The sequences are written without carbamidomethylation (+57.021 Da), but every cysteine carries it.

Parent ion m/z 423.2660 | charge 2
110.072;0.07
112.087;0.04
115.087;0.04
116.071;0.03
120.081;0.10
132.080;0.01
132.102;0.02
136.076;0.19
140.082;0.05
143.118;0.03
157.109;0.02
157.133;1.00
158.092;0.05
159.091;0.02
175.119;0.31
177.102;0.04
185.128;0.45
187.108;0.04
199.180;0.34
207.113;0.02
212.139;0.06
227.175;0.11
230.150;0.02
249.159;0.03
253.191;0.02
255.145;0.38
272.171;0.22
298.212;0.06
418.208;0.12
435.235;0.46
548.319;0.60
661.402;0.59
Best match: ALLIYPR - very high
Mods: none
Monoisotopic mass: 844.5171 Da
Precursor error: +0.4 ppm
Intensity explained: 89%
Backbone bonds with an ion: 5 of 6
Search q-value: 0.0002
From protein: Elongator protein 3/MiaB/NifB (Synpcc7942_1621, Q31MR8)
Position in protein: 3-9
Organism: Synechococcus elongatus
Stretches of unproven order: A1-L2
Assignments:
y1 175.119
y2 272.171
y3 435.235
y4 548.319
y5 661.402
b2 185.128
b3 298.212
y1-H2O 157.109
y1-NH3 158.092
y2-NH3 255.145
y3-NH3 418.208
a2 157.133
int LL-CO 199.180
int LL 227.175
imm R-NH3 112.087
imm Y 136.076

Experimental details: Taxonomy: Synechococcus elongatus PCC 7942 = FACHB-805. Isolated thylakoid membranes digested in-solution with trypsin (Rapigest, ammonium bicarbonate), C18 StageTip desalting; nanoLC-MS/MS on a Q Exactive in data-dependent top-10 mode; label-free quantification in Progenesis QI. Sample details: strain: PCC 7942; material: isolated thylakoid membranes; genotype: wild type; medium: BG11; treatment: growth light (40 µmol photons m-2 s-1); time: 14 days. The enzyme used for digestion was trypsin. Spectrometer: Q Exactive.